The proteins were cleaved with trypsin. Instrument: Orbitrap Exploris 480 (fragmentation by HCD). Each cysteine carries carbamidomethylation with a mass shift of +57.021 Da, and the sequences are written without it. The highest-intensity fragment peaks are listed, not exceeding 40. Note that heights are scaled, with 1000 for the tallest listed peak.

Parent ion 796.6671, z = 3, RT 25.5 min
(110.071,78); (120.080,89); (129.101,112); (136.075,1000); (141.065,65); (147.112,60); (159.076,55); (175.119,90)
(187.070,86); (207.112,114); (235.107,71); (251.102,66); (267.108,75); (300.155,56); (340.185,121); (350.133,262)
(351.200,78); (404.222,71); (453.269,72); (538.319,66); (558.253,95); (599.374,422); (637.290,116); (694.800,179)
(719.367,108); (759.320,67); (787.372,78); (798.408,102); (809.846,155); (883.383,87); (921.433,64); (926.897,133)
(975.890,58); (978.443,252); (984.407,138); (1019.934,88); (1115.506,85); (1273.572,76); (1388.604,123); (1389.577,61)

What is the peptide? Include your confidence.
ADYADSFTEN(deam)GTHGSDSVESAAR 99%

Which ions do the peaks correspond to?
| m/z | ion |
|---|---|
| 136.08 | imm(Y) |
| 350.13 | b3+ |
| 978.44 | y10+ |
| 694.80 | y14++ |
| 809.85 | y16++ |
| 984.41 | y19++ |
| 926.90 | y18++ |
| 1388.60 | y14+ |
| 637.29 | y13++ |
| 207.11 | internal-YA-CO |
| 719.37 | y7+ |
| 558.25 | y11++ |
| 175.12 | y1+ |
| 120.08 | imm(F) |
| 1019.93 | y20++ |
| 883.38 | y17++ |
| 187.07 | b2+ |
| 1115.51 | y11+ |
| 110.07 | imm(H) |
| 1273.57 | y13+ |
| 235.11 | internal-YA |
| 404.22 | y4+ |
| 759.32 | y15++ |
| 921.43 | y9+ |
| 975.89 | y19-NH3++ |
| 159.08 | a2+ |

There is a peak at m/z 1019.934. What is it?
The peak at m/z 1019.934 is y20++: the last 20 residues (ADSFTENGTHGSDSVESAAR), charge 2+.

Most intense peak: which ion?
m/z 136.075 is labelled imm(Y), which refers to the immonium ion of tyrosine.

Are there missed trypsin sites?
Missed sites: 0.